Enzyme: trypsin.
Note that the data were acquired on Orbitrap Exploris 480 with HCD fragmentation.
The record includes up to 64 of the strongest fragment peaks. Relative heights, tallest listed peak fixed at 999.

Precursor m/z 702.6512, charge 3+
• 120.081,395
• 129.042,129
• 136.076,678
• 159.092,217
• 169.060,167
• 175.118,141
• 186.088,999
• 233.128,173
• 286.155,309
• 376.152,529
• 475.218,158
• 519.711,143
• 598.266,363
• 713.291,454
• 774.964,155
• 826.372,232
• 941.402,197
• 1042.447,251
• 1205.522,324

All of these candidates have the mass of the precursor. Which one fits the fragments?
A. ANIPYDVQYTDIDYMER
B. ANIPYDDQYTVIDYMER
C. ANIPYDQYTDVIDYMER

A; ANIPYDVQYTDIDYMER.

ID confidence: secure
Assignments:
175.118 y1
598.266 y4
713.291 y5
826.372 y6
941.402 y7
1042.447 y8
1205.522 y9
186.088 b2
286.155 y2-H2O
169.060 b2-NH3
376.152 int(PYD)
475.218 int(PYDV)
136.076 imm. Y